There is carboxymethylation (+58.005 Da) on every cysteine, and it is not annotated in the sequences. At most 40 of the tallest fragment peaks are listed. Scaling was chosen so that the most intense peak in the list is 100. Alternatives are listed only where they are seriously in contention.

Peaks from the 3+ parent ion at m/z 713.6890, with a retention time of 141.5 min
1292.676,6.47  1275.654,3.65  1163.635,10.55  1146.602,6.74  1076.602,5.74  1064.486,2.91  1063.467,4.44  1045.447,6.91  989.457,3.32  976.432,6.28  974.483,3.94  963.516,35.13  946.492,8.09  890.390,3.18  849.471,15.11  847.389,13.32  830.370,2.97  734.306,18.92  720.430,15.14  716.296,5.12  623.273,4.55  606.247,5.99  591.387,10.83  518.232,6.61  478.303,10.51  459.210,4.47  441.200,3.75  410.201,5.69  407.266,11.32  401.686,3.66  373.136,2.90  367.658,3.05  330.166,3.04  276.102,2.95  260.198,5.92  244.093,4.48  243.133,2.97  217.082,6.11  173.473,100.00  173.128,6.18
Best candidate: TDLEM(+15.99)QIESLNEELAFLK
ID confidence: 0.99
PTMs: oxidation on M5
Elemental formula: C93H151N21O34S
Calculated monoisotopic mass: 2138.0453 Da
Error: -0.1 ppm
Intensity explained: 64%
Bond coverage: 15 of 17
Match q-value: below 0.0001
Residues whose order the peaks leave open: T1-D2, L17-K18
Interpreted peaks: y2 (260.20) | y3 (407.27) | y4 (478.30) | y5 (591.39) | y6 (720.43) | y7 (849.47) | y8 (963.52) | y9 (1076.60) | y10 (1163.64) | y11 (1292.68) | b2 (217.08) | b3 (330.17) | b4 (459.21) | b5 (606.25) | b6 (734.31) | b7 (847.39) | b8 (976.43) | b9 (1063.47) | y8-NH3 (946.49) | y10-NH3 (1146.60) | y11-NH3 (1275.65) | b4-H2O (441.20) | b6-H2O (716.30) | b7-NH3 (830.37) | b9-H2O (1045.45) | internal LE (243.13) | internal NE (244.09) | internal M(+15.99)Q (276.10) | internal NEE (373.14) | internal LEM(+15.99)Q (518.23)

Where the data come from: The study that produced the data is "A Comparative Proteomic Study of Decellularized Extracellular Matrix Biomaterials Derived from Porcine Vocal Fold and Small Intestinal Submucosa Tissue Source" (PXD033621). Species of origin: Sus scrofa. Conditions of this sample: material: vocal fold; treatment: decellularized. The peptides come from proteins digested with trypsin. These spectra were measured on Orbitrap Fusion.